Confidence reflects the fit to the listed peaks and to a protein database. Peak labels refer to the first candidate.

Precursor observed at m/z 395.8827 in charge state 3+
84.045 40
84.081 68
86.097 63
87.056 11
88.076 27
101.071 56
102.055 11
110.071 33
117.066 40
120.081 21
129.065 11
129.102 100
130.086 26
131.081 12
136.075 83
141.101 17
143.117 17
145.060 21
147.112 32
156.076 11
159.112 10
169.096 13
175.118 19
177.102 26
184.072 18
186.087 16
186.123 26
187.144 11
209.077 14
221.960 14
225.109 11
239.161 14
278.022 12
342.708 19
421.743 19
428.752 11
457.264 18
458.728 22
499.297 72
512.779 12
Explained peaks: 84.05 [immonium Q-17]; 86.10 [immonium L/I]; 87.06 [immonium N]; 101.07 [immonium Q]; 117.07 [a2]; 145.06 [b2]; 175.12 [y1]; 342.71 [y5(2+)]; 421.74 [y7(2+)]; 457.26 [y8(2+)]; 499.30 [y4]; 512.78 [y9-17(2+)]
Proposed peptide: SGQASAK[Carbamidomethyl]PNLR (70%); else [Carbamidomethyl]-SGQASAKPNLR (20%)
Same sequence; the site is what is uncertain.
Precursor neutral mass: 1184.626 Da

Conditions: Conditions of this sample: material: liver. Cleavage enzyme: trypsin. Which fragmentation method? HCD.